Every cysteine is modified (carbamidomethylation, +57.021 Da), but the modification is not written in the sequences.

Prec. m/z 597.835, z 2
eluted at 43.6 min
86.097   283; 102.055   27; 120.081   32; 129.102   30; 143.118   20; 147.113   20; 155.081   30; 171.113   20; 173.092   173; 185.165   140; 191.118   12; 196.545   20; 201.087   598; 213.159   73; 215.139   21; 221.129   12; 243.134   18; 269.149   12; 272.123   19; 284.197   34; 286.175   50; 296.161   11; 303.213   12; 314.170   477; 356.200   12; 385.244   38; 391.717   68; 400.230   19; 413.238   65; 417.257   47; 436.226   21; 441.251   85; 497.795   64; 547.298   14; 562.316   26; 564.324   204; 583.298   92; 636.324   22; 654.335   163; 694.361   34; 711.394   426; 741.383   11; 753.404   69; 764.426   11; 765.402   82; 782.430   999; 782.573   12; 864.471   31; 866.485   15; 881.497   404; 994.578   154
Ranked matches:
  AELVAFFNRK (99%)
Explained intensity: 90%; Backbone bonds with an ion: 9 of 9; From protein: Phosphoribosylformylglycinamidine synthase (SMACR_03769, A0A8S8ZIR4); Species: Sordaria macrospora; Neutral mass: 1193.655 Da; Stretches of unproven order: none
Annotation:
86.097,imm(L/I)
102.055,imm(E)
120.081,imm(F)
129.102,y1-H2O
143.118,int VA-CO
147.113,y1
171.113,int VA
173.092,a2
185.165,int LV-CO
201.087,b2
213.159,int LV
215.139,int EL-CO
243.134,int EL
284.197,int LVA
286.175,a3
296.161,b3-H2O
303.213,y2
314.170,b3
356.200,y5^2
385.244,a4
391.717,y6^2
400.230,y3-NH3
413.238,b4
417.257,y3
441.251,y7^2
497.795,y8^2
547.298,y4-NH3
562.316,y9^2
564.324,y4
694.361,y5-NH3
711.394,y5
765.402,y6-NH3
782.430,y6
864.471,y7-NH3
881.497,y7
994.578,y8

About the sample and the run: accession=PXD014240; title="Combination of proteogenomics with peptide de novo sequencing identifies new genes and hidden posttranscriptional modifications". Source organism: Sordaria macrospora. Experimental condition: strain: R19027 (wild type); genotype: wild type; genome: PRJNA391581; material: mycelium; time: 7 days; medium: BMM liquid medium; method: trypsin digestion, pH 8. Protein cleavage by trypsin.